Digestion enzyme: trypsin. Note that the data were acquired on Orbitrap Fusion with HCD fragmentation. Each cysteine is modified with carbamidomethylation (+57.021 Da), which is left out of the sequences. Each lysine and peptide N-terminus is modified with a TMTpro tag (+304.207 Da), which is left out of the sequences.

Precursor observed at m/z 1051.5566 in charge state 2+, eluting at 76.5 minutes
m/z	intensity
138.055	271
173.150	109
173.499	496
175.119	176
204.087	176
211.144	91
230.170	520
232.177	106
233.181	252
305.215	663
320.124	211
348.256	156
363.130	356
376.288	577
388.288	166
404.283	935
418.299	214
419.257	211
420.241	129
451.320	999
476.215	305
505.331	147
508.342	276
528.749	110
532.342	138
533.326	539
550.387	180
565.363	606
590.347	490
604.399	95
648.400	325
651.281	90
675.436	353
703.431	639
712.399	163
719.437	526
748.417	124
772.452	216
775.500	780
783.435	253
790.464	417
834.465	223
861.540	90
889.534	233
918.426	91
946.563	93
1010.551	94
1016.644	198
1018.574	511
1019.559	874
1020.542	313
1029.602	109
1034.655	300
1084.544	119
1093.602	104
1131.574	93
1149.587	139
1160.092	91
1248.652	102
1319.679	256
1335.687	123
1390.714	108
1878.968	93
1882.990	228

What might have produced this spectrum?
VEGLSVEWDAM(+15.99)GGK 99%

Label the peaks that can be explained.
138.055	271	?
173.150	109	?
173.499	496	?
175.119	176	?
204.087	176	?
211.144	91	?
230.170	520	?
232.177	106	?
233.181	252	?
305.215	663	whole tag
320.124	211	?
348.256	156	?
363.130	356	?
376.288	577	a1
388.288	166	?
404.283	935	b1
418.299	214	?
419.257	211	?
420.241	129	?
451.320	999	y1
476.215	305	?
505.331	147	a2
508.342	276	y2
528.749	110	?
532.342	138	?
533.326	539	b2
550.387	180	?
565.363	606	y3
590.347	490	b3
604.399	95	?
648.400	325	y4-64
651.281	90	?
675.436	353	a4
703.431	639	b4
712.399	163	y4
719.437	526	y5-64
748.417	124	?
772.452	216	b5-18
775.500	780	?
783.435	253	y5
790.464	417	b5
834.465	223	y6-64
861.540	90	a6
889.534	233	b6
918.426	91	?
946.563	93	?
1010.551	94	?
1016.644	198	?
1018.574	511	b7
1019.559	874	precursor-64^2+
1020.542	313	y7-64
1029.602	109	?
1034.655	300	?
1084.544	119	y7
1093.602	104	?
1131.574	93	?
1149.587	139	y8-64
1160.092	91	?
1248.652	102	y9-64
1319.679	256	b9
1335.687	123	y10-64
1390.714	108	b10
1878.968	93	?
1882.990	228	?

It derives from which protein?
Fibronectin type III and SPRY domain-containing protein 1 (Fsd1, A0A9K3Y875), residues 283 to 296.

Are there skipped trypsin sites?
None present.

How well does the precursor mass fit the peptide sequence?
From the calculated m/z, 1051.5578, an error of -1.2 ppm follows.

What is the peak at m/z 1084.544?
m/z 1084.544: y7, the last 7 residues (WDAMGGK), charge 1+.